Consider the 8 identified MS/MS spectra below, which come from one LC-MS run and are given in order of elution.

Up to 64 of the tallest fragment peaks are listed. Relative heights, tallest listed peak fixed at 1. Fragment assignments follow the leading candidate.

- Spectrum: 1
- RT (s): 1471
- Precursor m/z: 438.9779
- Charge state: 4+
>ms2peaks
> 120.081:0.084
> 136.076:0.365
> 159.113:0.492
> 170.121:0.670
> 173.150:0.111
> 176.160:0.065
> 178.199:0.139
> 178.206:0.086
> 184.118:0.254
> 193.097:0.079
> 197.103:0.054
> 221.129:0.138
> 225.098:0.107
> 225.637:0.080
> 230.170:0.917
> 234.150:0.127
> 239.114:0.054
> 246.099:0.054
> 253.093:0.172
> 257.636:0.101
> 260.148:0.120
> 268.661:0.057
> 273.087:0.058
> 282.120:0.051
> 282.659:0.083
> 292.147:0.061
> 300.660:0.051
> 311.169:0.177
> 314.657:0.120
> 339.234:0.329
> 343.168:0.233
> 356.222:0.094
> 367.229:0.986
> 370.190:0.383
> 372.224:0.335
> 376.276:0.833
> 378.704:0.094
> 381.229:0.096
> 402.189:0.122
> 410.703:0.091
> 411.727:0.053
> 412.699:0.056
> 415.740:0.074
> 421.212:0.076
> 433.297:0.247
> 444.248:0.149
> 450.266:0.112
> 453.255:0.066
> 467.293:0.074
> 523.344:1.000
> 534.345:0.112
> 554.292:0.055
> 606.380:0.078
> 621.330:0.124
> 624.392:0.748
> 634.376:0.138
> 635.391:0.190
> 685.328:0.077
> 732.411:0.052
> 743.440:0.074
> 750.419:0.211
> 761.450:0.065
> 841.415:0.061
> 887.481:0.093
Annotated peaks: imm(F) = 120.081; imm(Y) = 136.076; b1++ = 184.118; internal-SH-CO = 197.103; internal-SH = 225.098; whole tag = 230.170; internal-HT = 239.114; b2++ = 257.636; internal-GSH = 282.120; b3++ = 314.657; a1 = 339.234; b4++ = 343.168; b1 = 367.229; y4-H2O++ = 372.224; y1 = 376.276; y4++ = 381.229; y5-H2O++ = 415.740; y6-H2O++ = 444.248; b2-CH4SO = 450.266; y6++ = 453.255; y2 = 523.344; y8-H2O++ = 554.292; y3-H2O = 606.380; b4-CH4SO = 621.330; y3 = 624.392; b4 = 685.328; y4-H2O = 743.440; y4 = 761.450; b6-CH4SO = 841.415
Proposed peptide: (tmt)-HM(ox)NGYGSHTFK(tmt) [confident, 99%]

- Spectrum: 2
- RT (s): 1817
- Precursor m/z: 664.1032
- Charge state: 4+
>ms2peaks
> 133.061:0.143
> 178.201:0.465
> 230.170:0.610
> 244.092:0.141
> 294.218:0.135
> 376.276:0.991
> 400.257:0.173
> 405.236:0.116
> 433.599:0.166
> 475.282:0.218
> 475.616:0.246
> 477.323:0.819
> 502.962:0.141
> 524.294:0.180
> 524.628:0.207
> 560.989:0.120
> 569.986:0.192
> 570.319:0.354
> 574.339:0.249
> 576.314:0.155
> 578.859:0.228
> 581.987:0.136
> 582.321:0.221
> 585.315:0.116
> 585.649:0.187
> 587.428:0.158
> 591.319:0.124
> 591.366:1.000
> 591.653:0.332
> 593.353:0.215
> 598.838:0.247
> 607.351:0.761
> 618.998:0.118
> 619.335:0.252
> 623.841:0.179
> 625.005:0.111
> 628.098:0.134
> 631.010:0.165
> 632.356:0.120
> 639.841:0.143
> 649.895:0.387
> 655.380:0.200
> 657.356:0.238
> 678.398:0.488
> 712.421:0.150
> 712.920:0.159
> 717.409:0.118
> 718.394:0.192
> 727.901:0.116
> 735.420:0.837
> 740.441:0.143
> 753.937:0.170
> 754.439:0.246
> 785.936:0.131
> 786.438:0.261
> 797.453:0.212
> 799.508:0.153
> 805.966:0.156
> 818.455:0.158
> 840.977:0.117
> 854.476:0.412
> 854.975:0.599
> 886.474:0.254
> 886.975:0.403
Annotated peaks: whole tag = 230.170; b1++ = 294.218; y1 = 376.276; b3++ = 400.257; b6+++ = 405.236; b8+++ = 475.282; b8+++ 13C = 475.616; y2 = 477.323; b9+++ = 524.294; b9+++ 13C = 524.628; y3-NH3 = 574.339; b1 = 587.428; b11+++ = 591.319; y3 = 591.366; b6-NH3++ = 598.838; b6++ = 607.351; b7-NH3++ = 655.380; y4 = 678.398; b8++ = 712.421; b8++ 13C = 712.920; y5-H2O = 717.409; y5-NH3 = 718.394; y5 = 735.420; b9++ = 785.936; b3 = 799.508; y6-CH4SO = 818.455; b11++ = 886.474; b11++ 13C = 886.975
Proposed peptide: (tmt)-K(tmt)PDREEIPM(ox)SNM(ox)GSNTK(tmt) [confident, 99%]

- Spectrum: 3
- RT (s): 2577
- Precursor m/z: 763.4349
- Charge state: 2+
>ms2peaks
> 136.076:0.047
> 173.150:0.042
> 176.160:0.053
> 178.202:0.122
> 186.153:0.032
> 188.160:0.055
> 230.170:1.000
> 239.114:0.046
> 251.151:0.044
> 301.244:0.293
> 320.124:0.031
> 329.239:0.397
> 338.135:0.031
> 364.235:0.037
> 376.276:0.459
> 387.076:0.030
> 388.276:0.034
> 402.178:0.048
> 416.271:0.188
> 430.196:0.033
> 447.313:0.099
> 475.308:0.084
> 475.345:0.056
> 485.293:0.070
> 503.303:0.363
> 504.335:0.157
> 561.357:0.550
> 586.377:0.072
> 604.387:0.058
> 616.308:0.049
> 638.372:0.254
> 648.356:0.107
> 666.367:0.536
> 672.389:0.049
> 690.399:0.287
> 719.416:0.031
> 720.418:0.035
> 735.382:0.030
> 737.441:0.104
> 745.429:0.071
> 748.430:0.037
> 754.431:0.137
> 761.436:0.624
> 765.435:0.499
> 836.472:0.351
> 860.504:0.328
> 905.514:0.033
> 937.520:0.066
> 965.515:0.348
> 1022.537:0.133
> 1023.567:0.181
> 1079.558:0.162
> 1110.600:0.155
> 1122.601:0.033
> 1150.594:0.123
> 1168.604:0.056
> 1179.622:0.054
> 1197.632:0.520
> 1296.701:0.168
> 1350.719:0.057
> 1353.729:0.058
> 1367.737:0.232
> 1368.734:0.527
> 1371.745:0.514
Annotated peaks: imm(Y) = 136.076; whole tag = 230.170; a1 = 301.244; internal-SSY-H2O = 320.124; b1 = 329.239; internal-SSY = 338.135; y1 = 376.276; a2 = 388.276; b2 = 416.271; y2 = 447.313; a3 = 475.308; b3-H2O = 485.293; b3 = 503.303; y3 = 504.335; y4 = 561.357; a4 = 638.372; b4-H2O = 648.356; b4 = 666.367; y5-H2O = 672.389; y5 = 690.399; a5 = 737.441; prec-H2O++ = 754.431; y6 = 761.436; b5 = 765.435; b6 = 836.472; y7 = 860.504; a7 = 937.520; b7 = 965.515; b8 = 1022.537; y8 = 1023.567; b9 = 1079.558; y9 = 1110.600; a10 = 1122.601; b10 = 1150.594; y10-H2O = 1179.622; y10 = 1197.632
Proposed peptide: (tmt)-VSSYVAEGGAK(tmt) [confident, 99%]

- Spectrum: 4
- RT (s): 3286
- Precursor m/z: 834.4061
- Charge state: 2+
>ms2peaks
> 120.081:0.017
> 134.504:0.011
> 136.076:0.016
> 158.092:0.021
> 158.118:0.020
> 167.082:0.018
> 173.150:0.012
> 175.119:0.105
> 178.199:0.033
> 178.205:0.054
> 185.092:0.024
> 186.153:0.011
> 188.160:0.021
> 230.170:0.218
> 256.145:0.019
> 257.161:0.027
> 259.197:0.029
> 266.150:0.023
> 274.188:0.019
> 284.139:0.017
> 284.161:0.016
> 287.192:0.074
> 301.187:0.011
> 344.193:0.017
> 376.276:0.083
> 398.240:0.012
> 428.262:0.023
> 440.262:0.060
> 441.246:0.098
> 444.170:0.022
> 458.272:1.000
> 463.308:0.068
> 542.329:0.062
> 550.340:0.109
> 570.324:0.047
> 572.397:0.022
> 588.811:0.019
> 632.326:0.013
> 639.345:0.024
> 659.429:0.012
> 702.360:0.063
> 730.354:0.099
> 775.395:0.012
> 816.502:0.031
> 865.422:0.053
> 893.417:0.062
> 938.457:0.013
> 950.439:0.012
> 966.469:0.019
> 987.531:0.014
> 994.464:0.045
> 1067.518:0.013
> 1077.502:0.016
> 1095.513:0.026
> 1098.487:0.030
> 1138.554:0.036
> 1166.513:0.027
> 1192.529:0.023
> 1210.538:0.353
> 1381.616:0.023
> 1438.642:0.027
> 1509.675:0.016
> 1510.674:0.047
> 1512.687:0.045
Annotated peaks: imm(Y) = 136.076; y1-NH3 = 158.092; internal-PS-H2O = 167.082; y1 = 175.119; internal-PS = 185.092; whole tag = 230.170; internal-PW-CO = 256.145; y2-NH3 = 257.161; a1 = 259.197; internal-PSV-H2O = 266.150; y2 = 274.188; internal-PW = 284.139; internal-PSV = 284.161; b1 = 287.192; y3-NH3 = 344.193; y4-H2O = 440.262; y4-NH3 = 441.246; internal-PWC(cam) = 444.170; y4 = 458.272; a3 = 542.329; b3 = 570.324; a4 = 702.360; b4 = 730.354; y7 = 775.395; a5 = 865.422; b5 = 893.417; y8 = 938.457; a6 = 966.469; b6 = 994.464; a7 = 1067.518; b7-H2O = 1077.502; b7 = 1095.513; y9 = 1098.487; b8-H2O = 1192.529; b8 = 1210.538; y11 = 1381.616
Proposed peptide: (tmt)-GPWC(cam)YTTDPSVR [confident, 99%]

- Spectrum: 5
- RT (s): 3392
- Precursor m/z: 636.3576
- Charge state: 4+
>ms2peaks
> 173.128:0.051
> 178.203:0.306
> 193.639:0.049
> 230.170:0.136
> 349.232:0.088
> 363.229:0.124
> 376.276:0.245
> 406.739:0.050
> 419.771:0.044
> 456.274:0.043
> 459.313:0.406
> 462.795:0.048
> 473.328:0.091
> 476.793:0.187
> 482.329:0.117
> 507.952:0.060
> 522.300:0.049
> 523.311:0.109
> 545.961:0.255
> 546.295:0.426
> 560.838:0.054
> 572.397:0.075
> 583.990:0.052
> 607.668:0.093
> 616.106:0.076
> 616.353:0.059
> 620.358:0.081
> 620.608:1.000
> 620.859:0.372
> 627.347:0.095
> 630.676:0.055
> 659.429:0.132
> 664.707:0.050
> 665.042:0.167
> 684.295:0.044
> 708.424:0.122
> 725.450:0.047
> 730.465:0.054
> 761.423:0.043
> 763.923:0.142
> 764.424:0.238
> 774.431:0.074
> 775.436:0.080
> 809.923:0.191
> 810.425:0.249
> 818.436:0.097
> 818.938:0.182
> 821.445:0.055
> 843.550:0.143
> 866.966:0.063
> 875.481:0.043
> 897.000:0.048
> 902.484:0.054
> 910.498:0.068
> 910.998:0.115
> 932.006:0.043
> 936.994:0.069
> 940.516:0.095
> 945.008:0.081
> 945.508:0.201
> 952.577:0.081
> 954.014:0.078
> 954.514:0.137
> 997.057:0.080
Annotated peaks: b1++ = 193.639; whole tag = 230.170; b4++ = 363.229; y1 = 376.276; b5++ = 419.771; y2-CH4SO = 459.313; b6++ = 476.793; b2-NH3 = 482.329; y2 = 523.311; b12+++ = 545.961; b12+++ 13C = 546.295; b8++ = 560.838; y3-CH4SO = 572.397; b9-H2O++ = 616.353; prec-CH4SO++++ = 620.358; y4-CH4SO = 659.429; internal-PAERDD = 684.295; b4-NH3 = 708.424; b4 = 725.450; y5-CH4SO = 730.465; b12-NH3++ = 809.923; b12-NH3++ 13C = 810.425; b12++ = 818.436; b12++ 13C = 818.938; y6-CH4SO = 843.550; b14++ = 910.498; b14++ 13C = 910.998; b15-H2O++ = 945.008; b15-NH3++ = 945.508; b6 = 952.577; b15++ = 954.014; b15++ 13C = 954.514
Proposed peptide: (tmt)-RLPELNPAERDDLASIM(ox)K(tmt) [confident, 99%]

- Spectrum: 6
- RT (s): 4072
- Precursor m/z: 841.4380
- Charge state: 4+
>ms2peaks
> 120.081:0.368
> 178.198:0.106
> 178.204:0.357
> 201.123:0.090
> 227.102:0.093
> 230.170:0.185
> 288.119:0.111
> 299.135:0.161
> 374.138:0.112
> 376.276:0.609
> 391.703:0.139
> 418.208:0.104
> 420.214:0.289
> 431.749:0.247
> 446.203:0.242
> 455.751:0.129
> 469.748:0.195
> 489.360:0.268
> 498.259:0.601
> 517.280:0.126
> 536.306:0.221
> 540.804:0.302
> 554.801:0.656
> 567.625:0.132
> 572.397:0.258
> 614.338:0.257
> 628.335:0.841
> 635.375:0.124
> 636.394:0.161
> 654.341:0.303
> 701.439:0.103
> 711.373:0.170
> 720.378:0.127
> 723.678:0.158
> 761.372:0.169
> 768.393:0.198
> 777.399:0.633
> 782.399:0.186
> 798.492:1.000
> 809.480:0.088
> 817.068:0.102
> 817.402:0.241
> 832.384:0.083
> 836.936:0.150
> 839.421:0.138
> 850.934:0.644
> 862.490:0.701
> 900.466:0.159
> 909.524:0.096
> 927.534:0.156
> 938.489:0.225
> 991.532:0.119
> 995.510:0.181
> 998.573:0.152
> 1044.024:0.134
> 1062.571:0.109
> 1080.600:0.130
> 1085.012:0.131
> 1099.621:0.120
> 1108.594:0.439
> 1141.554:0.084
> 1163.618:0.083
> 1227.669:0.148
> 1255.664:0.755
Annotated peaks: imm(F) = 120.081; internal-VT = 201.123; internal-EP = 227.102; whole tag = 230.170; internal-TAD = 288.119; internal-PSN = 299.135; internal-PEM(ox) = 374.138; y1 = 376.276; b5++ = 391.703; b6++ = 420.214; y5++ = 431.749; internal-FPSN = 446.203; b7++ = 469.748; y2 = 489.360; b8++ = 498.259; b3 = 517.280; b9++ = 554.801; y3-CH4SO = 572.397; b10++ = 628.335; y3 = 636.394; b4 = 654.341; y4-CH4SO = 701.439; b12-H2O++ = 711.373; b12++ = 720.378; b13-H2O++ = 768.393; b13++ = 777.399; b5 = 782.399; y5-CH4SO = 798.492; prec-H2O++++ = 836.936; b6 = 839.421; b14++ = 850.934; y5 = 862.490; b15++ = 900.466; y6-CH4SO = 927.534; b7 = 938.489; y6 = 991.532; b8 = 995.510; y7-CH4SO = 998.573; b18++ = 1044.024; y7 = 1062.571; a9 = 1080.600; y8-CH4SO = 1099.621; b9 = 1108.594; y8 = 1163.618; a10 = 1227.669; b10 = 1255.664
Proposed peptide: (tmt)-GETHQGVGLFPSNFVTADLTAEPEM(ox)IK(tmt) [confident, 99%]

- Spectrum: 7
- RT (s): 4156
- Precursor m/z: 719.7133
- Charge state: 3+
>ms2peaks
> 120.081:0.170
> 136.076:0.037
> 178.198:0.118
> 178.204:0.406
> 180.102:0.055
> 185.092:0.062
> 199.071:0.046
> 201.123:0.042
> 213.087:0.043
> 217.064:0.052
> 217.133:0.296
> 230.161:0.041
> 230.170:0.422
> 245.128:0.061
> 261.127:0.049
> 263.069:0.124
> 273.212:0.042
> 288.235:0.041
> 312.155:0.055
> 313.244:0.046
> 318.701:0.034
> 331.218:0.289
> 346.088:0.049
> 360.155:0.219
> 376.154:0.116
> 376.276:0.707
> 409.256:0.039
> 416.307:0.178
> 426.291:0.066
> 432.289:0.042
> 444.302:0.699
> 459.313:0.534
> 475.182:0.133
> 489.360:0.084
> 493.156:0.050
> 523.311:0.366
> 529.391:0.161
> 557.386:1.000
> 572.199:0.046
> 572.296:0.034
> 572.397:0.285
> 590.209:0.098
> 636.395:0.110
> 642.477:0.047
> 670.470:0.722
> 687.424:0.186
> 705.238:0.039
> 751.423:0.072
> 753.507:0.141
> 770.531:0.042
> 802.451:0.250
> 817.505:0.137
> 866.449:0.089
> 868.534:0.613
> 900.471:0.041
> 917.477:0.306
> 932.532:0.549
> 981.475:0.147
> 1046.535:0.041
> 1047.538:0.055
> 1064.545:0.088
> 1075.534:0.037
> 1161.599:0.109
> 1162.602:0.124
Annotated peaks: imm(F) = 120.081; internal-DP-CO = 185.092; internal-DP = 213.087; internal-PF-CO = 217.133; whole tag = 230.170; internal-PF = 245.128; internal-LM(ox) = 261.127; internal-M(ox)D = 263.069; y3++ = 318.701; b1 = 331.218; internal-DDD = 346.088; internal-DPF = 360.155; internal-LM(ox)D = 376.154; y1 = 376.276; a2 = 416.307; b2-H2O = 426.291; b2 = 444.302; y2-CH4SO = 459.313; internal-DPFD = 475.182; internal-FDDD = 493.156; y2 = 523.311; a3 = 529.391; b3 = 557.386; y3-CH4SO = 572.397; internal-PFDDD = 590.209; y3 = 636.395; a4 = 642.477; b4 = 670.470; y4-CH4SO = 687.424; y4 = 751.423; b5-CH4SO = 753.507; y5-CH4SO = 802.451; b5 = 817.505; y5 = 866.449; b6-CH4SO = 868.534; y6-CH4SO = 917.477; b6 = 932.532; y6 = 981.475; y7-CH4SO = 1064.545; y8-CH4SO = 1161.599; y8-CH4SO 13C = 1162.602
Proposed peptide: (tmt)-TIILM(ox)DPFDDDLM(ox)K(tmt) [confident, 99%]

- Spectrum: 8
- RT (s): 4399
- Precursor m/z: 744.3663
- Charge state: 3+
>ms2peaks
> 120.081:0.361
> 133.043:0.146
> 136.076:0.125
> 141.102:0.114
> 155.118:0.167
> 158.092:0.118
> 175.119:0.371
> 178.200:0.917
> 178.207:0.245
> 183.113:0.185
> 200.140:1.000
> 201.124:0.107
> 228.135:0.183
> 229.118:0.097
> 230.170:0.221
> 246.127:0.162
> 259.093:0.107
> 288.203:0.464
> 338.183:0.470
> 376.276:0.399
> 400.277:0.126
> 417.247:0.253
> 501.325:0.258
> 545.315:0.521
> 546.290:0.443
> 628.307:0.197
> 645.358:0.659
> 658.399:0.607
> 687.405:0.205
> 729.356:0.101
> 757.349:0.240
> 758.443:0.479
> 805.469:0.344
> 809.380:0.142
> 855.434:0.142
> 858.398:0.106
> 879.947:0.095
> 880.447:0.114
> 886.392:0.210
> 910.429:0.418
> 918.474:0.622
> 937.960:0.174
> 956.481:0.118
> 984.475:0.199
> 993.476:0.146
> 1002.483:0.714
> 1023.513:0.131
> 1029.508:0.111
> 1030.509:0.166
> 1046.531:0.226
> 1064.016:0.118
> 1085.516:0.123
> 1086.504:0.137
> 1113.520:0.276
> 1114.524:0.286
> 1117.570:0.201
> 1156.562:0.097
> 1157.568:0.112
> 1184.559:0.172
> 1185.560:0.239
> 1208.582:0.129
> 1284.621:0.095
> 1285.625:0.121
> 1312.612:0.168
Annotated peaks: imm(F) = 120.081; imm(C(cam)) = 133.043; imm(Y) = 136.076; y1-NH3 = 158.092; y1 = 175.119; whole tag = 230.170; y2 = 338.183; b3 = 545.315; b4 = 658.399; b5 = 805.469; y6 = 809.380; y7 = 910.429; y8 = 1023.513; b8 = 1208.582
Proposed peptide: (tmt)-SLDLFNC(cam)EITNLEDYR [confident, 99%]

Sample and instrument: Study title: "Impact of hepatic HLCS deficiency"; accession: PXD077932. The sample analysed here came from Mus musculus. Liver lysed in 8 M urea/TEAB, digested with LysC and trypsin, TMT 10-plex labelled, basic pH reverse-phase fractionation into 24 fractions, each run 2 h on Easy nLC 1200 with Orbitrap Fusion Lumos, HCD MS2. Proteins were proteolysed with trypsin. The peptide ions were fragmented by HCD; the mass spectrometer was Orbitrap Fusion Lumos.